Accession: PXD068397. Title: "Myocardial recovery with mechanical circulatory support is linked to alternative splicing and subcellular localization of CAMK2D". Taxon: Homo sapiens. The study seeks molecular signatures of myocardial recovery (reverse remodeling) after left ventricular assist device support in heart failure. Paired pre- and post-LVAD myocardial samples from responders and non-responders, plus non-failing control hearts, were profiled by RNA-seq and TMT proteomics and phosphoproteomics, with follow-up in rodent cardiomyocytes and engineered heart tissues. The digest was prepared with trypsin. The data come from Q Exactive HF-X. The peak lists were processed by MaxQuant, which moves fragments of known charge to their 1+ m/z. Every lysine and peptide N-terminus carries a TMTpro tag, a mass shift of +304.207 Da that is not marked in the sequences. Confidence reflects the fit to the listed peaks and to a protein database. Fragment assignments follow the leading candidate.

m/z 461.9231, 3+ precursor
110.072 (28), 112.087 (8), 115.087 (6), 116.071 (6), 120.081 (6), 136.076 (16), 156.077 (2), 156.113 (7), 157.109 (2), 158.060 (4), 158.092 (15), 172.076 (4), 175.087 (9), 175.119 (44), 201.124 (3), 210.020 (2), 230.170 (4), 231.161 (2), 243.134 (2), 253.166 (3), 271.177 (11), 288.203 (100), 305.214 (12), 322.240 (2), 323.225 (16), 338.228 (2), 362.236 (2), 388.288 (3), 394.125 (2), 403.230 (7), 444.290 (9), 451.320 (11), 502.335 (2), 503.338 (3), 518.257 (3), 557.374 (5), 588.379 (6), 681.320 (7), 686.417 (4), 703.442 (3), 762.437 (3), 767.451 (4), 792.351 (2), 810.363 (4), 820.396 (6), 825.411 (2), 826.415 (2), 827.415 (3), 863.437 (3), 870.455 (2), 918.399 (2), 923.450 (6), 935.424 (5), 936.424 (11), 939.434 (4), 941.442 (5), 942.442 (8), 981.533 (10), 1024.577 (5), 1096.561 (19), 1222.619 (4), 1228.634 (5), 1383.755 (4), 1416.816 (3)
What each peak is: 112.087 (imm. R-NH3); 136.076 (imm. Y); 157.109 (y1-H2O); 158.092 (y1-NH3); 175.119 (y1); 231.161 (b1²⁺); 243.134 (int(LE)); 271.177 (y2-NH3); 288.203 (y2); 305.214 (tag ion); 394.125 (int(YDD)); 403.230 (y3); 518.257 (y4); 557.374 (b2-NH3); 681.320 (y5); 686.417 (b3-NH3); 703.442 (b3); 792.351 (y6-H2O); 810.363 (y6); 923.450 (y7); 981.533 (b5); 1096.561 (b6); 1383.755 (precursor)
Assignment: RLEYDDLR
How sure: high, 99%
Modified residues: only the fixed ones | Elemental formula: C54[13C]7H99N15[15N]2O19 | Monoisotopic mass: 1382.7479 Da | Explained intensity: 57% | Cleavages seen: 7 of 7 | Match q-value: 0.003 | From protein: Desmoplakin (DSP, P15924) | Species: Homo sapiens | Neutral mass: 1382.747 Da | Order not shown by the fragments: none